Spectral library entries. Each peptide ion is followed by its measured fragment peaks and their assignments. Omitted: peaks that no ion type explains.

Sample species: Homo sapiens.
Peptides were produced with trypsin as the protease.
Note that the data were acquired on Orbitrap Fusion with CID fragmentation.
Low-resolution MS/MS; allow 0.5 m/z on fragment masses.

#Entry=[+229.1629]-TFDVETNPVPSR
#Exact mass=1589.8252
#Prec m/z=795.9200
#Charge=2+
No.	Peak m/z	norm. int.	annotation
1	555.35	16	y5
2	593.28	96	b3
3	594.33	11	b3 M+1
4	787.01	100	precursor-H2O++
5	821.48	29	b5
6	998.26	84	y9
7	999.37	9	y9 M+1
8	1232.45	21	b9
9	1233.64	8	b9 M+1
Conf.: firm

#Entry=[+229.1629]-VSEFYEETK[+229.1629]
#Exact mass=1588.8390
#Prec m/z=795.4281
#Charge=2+
No.	Peak m/z	norm. int.	annotation
1	301.20	22	a1
2	329.26	33	b1
3	376.26	32	y1
4	416.29	19	b2
5	477.31	52	y2
6	478.12	8	y2 M+1
7	517.26	15	a3
8	527.22	7	b3-H2O
9	545.28	66	b3
10	546.26	6	b3 M+1
11	588.01	16	y7++
12	606.30	53	y3
13	607.38	6	y3 M+1
14	692.31	52	b4
15	735.33	41	y4
16	786.60	73	precursor-H2O++
17	855.25	33	b5
18	856.35	6	b5 M+1
19	898.39	60	y5
20	984.39	60	b6
21	1045.66	96	y6
22	1174.27	24	y7
23	1175.42	6	y7 M+1
24	1243.57	9	y8-H2O
25	1261.31	100	y8
26	1262.30	28	y8 M+1
Conf.: firm

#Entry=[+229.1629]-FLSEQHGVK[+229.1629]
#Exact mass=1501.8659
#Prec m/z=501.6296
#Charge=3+
No.	Peak m/z	norm. int.	annotation
1	335.27	49	y4++
2	376.29	76	y1
3	399.35	13	y5++
4	475.32	33	y2
5	476.25	12	y2 M+1
6	490.22	47	b2
7	491.36	11	b2 M+1
8	495.96	72	precursor-H2O+++
9	532.38	100	y3
10	533.31	31	y3 M+1
11	564.73	65	b8++
12	669.26	14	y4
13	670.36	5	y4 M+1
14	706.32	38	b4
15	707.27	21	b4 M+1
16	834.27	43	b5
17	835.26	28	b5 M+1
Conf.: firm